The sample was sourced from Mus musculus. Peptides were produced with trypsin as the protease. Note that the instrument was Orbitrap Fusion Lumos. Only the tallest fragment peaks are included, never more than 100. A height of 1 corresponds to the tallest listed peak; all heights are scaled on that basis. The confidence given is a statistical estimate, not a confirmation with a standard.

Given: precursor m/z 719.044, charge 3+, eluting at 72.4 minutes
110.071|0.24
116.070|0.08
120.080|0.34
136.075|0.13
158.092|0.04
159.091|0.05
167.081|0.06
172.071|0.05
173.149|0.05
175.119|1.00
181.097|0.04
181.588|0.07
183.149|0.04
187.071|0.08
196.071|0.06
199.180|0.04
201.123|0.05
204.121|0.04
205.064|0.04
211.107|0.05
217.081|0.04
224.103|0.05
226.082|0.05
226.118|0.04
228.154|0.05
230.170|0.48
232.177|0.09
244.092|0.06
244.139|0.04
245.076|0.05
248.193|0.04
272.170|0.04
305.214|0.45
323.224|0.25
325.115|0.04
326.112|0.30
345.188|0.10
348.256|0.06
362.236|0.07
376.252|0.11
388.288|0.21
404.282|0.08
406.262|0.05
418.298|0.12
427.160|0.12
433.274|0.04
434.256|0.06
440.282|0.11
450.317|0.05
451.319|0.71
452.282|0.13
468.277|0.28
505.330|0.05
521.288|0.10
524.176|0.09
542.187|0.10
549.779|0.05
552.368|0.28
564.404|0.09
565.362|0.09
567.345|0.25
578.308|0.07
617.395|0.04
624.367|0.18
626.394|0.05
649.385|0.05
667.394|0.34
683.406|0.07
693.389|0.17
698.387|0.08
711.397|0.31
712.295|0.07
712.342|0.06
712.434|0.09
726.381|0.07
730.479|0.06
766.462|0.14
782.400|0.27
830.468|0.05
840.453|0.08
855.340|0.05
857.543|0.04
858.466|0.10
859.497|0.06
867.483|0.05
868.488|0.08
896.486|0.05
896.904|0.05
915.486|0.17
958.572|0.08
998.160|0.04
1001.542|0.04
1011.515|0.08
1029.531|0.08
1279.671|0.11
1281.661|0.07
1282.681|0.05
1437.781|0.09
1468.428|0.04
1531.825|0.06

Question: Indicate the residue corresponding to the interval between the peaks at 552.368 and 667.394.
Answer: For a gap of 115.026, the match is aspartate (D), with residue mass 115.027.

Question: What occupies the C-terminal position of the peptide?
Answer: Lysine, i.e. K.

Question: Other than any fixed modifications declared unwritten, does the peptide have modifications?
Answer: Yes. Reportable: a TMTpro tag on the N-terminus and a TMTpro tag on K15.

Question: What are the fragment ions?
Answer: 451.319 (y1 +K(tmtpro)), 552.368 (y2 +T), 667.394 (y3 +D), 766.462 (y4 +V), 468.277 (b1 +(tmtpro)-Y), 567.345 (b2 +V), 624.367 (b3 +G), 711.397 (b4 +S), 858.466 (b5 +F), 915.486 (b6 +G), 1029.531 (b7 +N), 649.385 (y3-H2O), 693.389 (b4-H2O), 840.453 (b5-H2O), 1011.515 (b7-H2O), 440.282 (a1), 683.406 (a4), 830.468 (a5), 1001.542 (a7), 120.080 (immonium F), 136.075 (immonium Y), 305.214 (whole tag)

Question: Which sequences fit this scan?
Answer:
1) (tmtpro)-YVGSFGNSSGEVDTK(tmtpro) (confident, 99%)

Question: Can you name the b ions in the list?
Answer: b1, b2, b3, b4, b5, b6 and b7.